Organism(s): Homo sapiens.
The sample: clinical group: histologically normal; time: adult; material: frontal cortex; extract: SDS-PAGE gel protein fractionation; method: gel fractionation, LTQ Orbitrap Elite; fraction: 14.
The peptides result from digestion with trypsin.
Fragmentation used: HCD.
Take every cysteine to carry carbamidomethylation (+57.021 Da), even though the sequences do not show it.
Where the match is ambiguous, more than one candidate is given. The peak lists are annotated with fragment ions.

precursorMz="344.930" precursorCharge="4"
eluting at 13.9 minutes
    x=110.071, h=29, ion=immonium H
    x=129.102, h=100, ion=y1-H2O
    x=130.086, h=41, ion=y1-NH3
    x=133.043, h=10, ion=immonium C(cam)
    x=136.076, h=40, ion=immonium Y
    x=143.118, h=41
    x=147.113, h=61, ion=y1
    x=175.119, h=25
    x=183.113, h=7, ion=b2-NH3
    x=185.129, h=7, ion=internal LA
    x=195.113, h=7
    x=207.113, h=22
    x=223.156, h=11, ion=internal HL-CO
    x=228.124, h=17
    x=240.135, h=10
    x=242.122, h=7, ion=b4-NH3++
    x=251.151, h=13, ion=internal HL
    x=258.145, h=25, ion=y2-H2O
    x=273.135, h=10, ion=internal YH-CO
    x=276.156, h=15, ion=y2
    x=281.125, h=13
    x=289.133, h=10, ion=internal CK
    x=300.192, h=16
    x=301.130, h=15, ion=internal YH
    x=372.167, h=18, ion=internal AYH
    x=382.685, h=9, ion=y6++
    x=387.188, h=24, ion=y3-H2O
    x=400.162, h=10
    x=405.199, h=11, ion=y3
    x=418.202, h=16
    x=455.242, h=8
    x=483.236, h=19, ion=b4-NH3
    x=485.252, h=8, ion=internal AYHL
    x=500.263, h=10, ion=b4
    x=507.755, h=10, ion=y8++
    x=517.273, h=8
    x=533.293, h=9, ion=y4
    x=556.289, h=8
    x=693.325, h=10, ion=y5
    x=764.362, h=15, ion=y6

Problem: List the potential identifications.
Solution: KAYHLACKEEK (prob. 99%)

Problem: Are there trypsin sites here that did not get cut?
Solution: n = 2; after K1 and K8.

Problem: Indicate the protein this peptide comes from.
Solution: Protein kinase C and casein kinase substrate in neurons protein 1 (PACSIN1, Q9BY11), residues 158 to 168.